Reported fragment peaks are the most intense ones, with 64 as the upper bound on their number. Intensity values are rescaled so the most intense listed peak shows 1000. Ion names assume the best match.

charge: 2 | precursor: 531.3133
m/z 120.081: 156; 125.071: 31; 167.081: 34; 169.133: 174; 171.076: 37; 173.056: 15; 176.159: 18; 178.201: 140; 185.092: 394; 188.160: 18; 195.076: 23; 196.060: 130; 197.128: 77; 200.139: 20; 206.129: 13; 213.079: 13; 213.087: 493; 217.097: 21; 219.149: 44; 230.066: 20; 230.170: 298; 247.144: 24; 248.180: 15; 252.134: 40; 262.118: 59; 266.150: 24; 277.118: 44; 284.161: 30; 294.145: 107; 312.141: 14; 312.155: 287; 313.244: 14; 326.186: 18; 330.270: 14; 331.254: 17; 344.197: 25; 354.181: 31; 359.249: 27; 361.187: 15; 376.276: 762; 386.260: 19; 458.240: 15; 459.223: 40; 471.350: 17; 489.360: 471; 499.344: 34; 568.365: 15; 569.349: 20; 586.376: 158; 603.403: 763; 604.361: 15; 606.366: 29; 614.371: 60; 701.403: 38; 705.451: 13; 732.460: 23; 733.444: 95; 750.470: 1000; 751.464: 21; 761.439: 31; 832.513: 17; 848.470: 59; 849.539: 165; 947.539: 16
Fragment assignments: 120.081 [imm(F)], 169.133 [internal PV-CO], 185.092 [a2], 195.076 [b2-H2O], 197.128 [internal PV], 213.087 [b2], 219.149 [internal VF-CO], 230.170 [intact tag], 247.144 [internal VF], 262.118 [internal FN], 284.161 [a3], 294.145 [b3-H2O], 312.155 [b3], 344.197 [internal PVF], 359.249 [y1-NH3], 361.187 [internal VFN], 376.276 [y1], 458.240 [internal PVFN], 459.223 [b4], 471.350 [y2-H2O], 489.360 [y2], 586.376 [y3-NH3], 603.403 [y3], 732.460 [y4-H2O], 733.444 [y4-NH3], 750.470 [y4], 832.513 [y5-NH3], 849.539 [y5]
Sequences that fit:
1. DPVFNLK[TMT6plex] 99%
Error: +0.1 ppm
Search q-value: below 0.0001
Species: Mus musculus

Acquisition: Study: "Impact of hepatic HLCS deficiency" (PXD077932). Sampled organism(s): Mus musculus. Sample details: run type: fraction series; material: liver; genotype: Hlcs floxed; time: 24 h fasted; tmt mix: eGFP-injected control and iCre-injected Hlcs liver knockout; fraction: 14. Proteolytic enzyme: trypsin. Instrument and fragmentation method: Orbitrap Fusion Lumos, HCD.